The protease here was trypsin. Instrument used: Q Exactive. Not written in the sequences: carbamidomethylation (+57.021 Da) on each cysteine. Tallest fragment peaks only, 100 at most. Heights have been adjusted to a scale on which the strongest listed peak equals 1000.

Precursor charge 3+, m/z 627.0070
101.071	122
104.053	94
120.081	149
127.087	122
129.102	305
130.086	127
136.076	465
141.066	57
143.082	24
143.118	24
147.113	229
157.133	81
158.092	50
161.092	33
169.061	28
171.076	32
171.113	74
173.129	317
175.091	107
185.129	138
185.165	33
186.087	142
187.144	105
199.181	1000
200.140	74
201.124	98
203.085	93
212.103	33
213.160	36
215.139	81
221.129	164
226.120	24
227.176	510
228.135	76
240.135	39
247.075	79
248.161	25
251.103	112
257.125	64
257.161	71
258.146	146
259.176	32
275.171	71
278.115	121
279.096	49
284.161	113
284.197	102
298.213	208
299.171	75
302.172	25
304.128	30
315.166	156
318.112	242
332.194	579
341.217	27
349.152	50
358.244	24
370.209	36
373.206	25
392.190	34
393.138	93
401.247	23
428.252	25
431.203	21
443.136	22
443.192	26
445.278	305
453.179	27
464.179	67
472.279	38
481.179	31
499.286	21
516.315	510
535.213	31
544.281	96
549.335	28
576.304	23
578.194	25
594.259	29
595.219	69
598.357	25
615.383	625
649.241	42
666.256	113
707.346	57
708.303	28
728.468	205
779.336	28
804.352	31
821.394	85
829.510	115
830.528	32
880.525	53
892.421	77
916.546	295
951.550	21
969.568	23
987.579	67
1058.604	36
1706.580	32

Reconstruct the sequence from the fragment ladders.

The precursor ion (m/z 627.0070, charge 3+) has a neutral mass of 1877.999 Da.

y ladder as read from the C-terminus, with water plus a proton (19.018) as the base:
y1 147.113: +128.095 = K
y2 275.171: +128.058 = Q
y3 332.194: +57.023 = G
y4 445.278: +113.084 = L/I
y5 516.315: +71.037 = A
y6 615.383: +99.068 = V
y7 728.468: +113.085 = L/I
y8 829.510: +101.042 = T
y9 916.546: +87.036 = S
y10 987.579: +71.033 = A
From the last y ion to the whole peptide (MH+): 891.43 = a gap of unknown composition

b series (read from the N-terminus; start 1.007, a proton):
b2 227.176: +226.169 = possibly L/I + L/I
b3 298.213: +71.037 = A
b5 544.281: +246.068 = a gap that could be D + M
b6 707.346: +163.065 = Y
b7 821.394: +114.048 = N
b8 892.421: +71.027 = A

Combined: <gap 226.169>A<gap 246.068>YNAASTLVALGQK. These steps give only the mass of each gap. Mass does not tell L from I, so L stands for either.

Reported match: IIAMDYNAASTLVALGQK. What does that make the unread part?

- II: calculated 226.168, observed 226.169
- MD: calculated 246.067, observed 246.068
Whole peptide: calculated 1877.992 Da, measured 1877.999.

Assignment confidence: high
Assigned peaks:
mz,ion
101.071,Q immonium
104.053,M immonium
129.102,y1-H2O
130.086,y1-NH3
136.076,Y immonium
143.082,int. AA
143.118,int. VA-CO
147.113,y1
157.133,int. IA-CO
158.092,int. NA-CO
171.113,int. VA
175.091,int. AM-CO
185.129,int. IA
185.165,int. LV-CO
186.087,int. NA
187.144,int. TL-CO
199.181,a2
203.085,int. AM
213.160,int. LV
215.139,int. TL
227.176,b2
247.075,int. MD
251.103,int. DY-CO
257.125,int. NAA
257.161,y2-H2O
258.146,y2-NH3
275.171,y2
278.115,int. YN
279.096,int. DY
284.161,int. STL-H2O
284.197,int. LVA
298.213,b3
299.171,int. LGQ
302.172,int. STL
315.166,y3-NH3
318.112,int. AMD
332.194,y3
341.217,int. VALG
349.152,int. YNA
370.209,int. ALGQ
373.206,int. ASTL
393.138,int. DYN
428.252,y4-NH3
445.278,y4
464.179,int. DYNA
481.179,int. AMDY
499.286,y5-NH3
516.315,y5
544.281,b5
598.357,y6-NH3
615.383,y6
707.346,b6
728.468,y7
804.352,b7-NH3
821.394,b7
829.510,y8
892.421,b8
916.546,y9
969.568,y10-H2O
987.579,y10